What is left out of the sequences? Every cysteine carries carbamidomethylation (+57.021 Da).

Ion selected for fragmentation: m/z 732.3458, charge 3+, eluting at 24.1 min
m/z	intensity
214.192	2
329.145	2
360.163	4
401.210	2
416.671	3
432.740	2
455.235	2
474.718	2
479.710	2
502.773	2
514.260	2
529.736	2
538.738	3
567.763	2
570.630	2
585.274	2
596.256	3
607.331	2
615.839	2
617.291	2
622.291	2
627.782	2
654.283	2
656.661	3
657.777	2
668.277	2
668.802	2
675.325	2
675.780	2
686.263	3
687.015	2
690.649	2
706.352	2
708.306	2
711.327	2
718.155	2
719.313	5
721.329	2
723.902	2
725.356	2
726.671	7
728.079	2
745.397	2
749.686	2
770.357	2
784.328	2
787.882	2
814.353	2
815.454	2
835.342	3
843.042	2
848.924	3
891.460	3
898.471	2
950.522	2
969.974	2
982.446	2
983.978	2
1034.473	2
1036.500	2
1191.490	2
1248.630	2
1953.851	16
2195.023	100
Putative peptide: KLGFTESQIDEIDHDYER (confidence 90%)
Mods: none
Calculated monoisotopic mass: 2194.0178 Da
Error: -1.0 ppm
Explained intensity: 61%
Bond coverage: 6 of 17
Assignments:
214.192	2	a2
329.145	2	?
360.163	4	y5²⁺
401.210	2	?
416.671	3	?
432.740	2	?
455.235	2	?
474.718	2	?
479.710	2	?
502.773	2	b9²⁺
514.260	2	?
529.736	2	y8-H2O²⁺
538.738	3	y8²⁺
567.763	2	?
570.630	2	?
585.274	2	?
596.256	3	y9²⁺
607.331	2	?
615.839	2	?
617.291	2	?
622.291	2	?
627.782	2	?
654.283	2	?
656.661	3	?
657.777	2	?
668.277	2	?
668.802	2	?
675.325	2	?
675.780	2	?
686.263	3	?
687.015	2	?
690.649	2	?
706.352	2	?
708.306	2	y11-NH3²⁺
711.327	2	?
718.155	2	?
719.313	5	y5
721.329	2	?
723.902	2	?
725.356	2	?
726.671	7	p-NH3³⁺
728.079	2	?
745.397	2	b7-H2O
749.686	2	?
770.357	2	?
784.328	2	?
787.882	2	?
814.353	2	?
815.454	2	?
835.342	3	?
843.042	2	?
848.924	3	?
891.460	3	b8
898.471	2	?
950.522	2	?
969.974	2	?
982.446	2	?
983.978	2	?
1034.473	2	?
1036.500	2	?
1191.490	2	y9
1248.630	2	b11
1953.851	16	y16
2195.023	100	p

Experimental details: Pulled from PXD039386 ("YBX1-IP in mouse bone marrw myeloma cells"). Sample source (organism): Mus musculus. Experimental condition: material: bone marrow myeloma cells; treatment: immunoprecipitation with anti-YBX1 antibody; extract: YBX1 immunoprecipitate, in-gel trypsin digest. The proteins had been digested by trypsin. MS instrument: Q Exactive HF | fragmentation: CID.